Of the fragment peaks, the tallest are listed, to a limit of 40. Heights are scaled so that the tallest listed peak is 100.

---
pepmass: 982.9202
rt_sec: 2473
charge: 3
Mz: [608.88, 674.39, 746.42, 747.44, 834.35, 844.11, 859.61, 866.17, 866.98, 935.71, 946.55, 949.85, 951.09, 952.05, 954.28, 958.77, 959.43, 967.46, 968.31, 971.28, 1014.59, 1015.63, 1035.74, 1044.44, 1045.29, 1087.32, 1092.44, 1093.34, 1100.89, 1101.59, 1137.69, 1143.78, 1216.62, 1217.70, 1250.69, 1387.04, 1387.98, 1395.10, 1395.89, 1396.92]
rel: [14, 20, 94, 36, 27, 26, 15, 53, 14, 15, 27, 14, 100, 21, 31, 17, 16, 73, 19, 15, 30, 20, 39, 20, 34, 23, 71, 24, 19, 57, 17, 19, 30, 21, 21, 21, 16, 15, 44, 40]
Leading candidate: [+229.1629]-SK[+229.1629]PQDSDK[+229.1629]LNSLSIPSVSK[+229.1629] [good, 90%]
Mods: a TMT 6/10/11-plex tag on the N-terminus, a TMT 6/10/11-plex tag on K2, a TMT 6/10/11-plex tag on K8 and a TMT 6/10/11-plex tag on K19
Formula: C118[13C]16H228N28[15N]4O40
Calculated mass: 2945.7209 Da
Intensity explained: 48%
Bond coverage: 8 of 18
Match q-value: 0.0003
From protein: Guided entry of tail-anchored proteins factor CAMLG (Camlg, P49070)
Position in protein: 63-81
Precursor neutral mass: 2945.739 Da
Residues whose order the peaks leave open: S1-K2, P3-D5, K8-L9, N10-L12, P15-K19
Labelled peaks: 746.42 (y5) | 967.46 (y14²⁺) | 1101.59 (b6) | 866.17 (y12²⁺) | 1035.74 (b13-H2O²⁺) | 747.44 (y5+i) | 1216.62 (b7) | 1014.59 (b5) | 946.55 (y7) | 844.11 (b9²⁺) | 1217.70 (b7+i) | 1015.63 (b5+i) | 674.39 (b2) | 1044.44 (b13²⁺) | 935.71 (b11-H2O²⁺) | 859.61 (y6) | 608.88 (b7²⁺)

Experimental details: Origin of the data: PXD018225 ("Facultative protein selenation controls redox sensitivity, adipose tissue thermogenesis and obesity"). This one is from Mus musculus. Proteins were digested with trypsin. Mass spectrometer LTQ Orbitrap Velos, fragmentation CID. Expect fragment mass errors of up to 0.5 m/z.